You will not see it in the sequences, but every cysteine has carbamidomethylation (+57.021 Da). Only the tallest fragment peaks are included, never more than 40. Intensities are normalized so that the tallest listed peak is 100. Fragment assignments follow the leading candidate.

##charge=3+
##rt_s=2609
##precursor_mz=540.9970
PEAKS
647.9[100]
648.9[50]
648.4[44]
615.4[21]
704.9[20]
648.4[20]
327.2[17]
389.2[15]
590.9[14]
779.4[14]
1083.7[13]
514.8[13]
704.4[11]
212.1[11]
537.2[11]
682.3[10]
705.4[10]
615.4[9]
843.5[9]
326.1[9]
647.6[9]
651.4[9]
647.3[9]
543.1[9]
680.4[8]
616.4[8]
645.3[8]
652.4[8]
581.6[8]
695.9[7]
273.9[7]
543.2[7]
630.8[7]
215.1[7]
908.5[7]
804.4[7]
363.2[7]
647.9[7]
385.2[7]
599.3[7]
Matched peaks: 389.2 = y2 | 615.4 = y4 | 1083.7 = y8 | 599.3 = y9(2+) | 647.9 = y10(2+) | 704.9 = y11(2+) | 327.2 = b4 | 651.4 = b7 | 326.1 = b7(2+) | 779.4 = b8 | 616.4 = y4 M+1
Candidate: GGVLPNIQQVLLK[+114.0429]K, strong / GGVLPNIQQVLLKK[+114.0429], very weak
Elemental formula: C73H129N21O20 | Monoisotopic mass: 1619.9723 Da | Precursor error: -1.9 ppm | Intensity explained: 41% | Cleavages seen: 8 of 13 | Source protein: Histone H2A (P40279) | Residues: 120-133 | Measured neutral mass: 1619.969 Da | Cleavage: one end was not made by the enzyme

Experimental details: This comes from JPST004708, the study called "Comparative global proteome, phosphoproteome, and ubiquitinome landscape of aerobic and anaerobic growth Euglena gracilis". The sample derives from Euglena gracilis. Experimental condition: strain: NIES-48; material: cells; treatment: anaerobic (sealed, dark, no shaking, 2 days); medium: nitrogen-free modified Cramer-Myers medium pH 3.5; extract: K-epsilon-GG ubiquitin remnant peptide enrichment; method: timsTOF HT, 60 min gradient, DDA. Cleaved with trypsin. Fragment masses are of low resolution, good to about 0.5 m/z.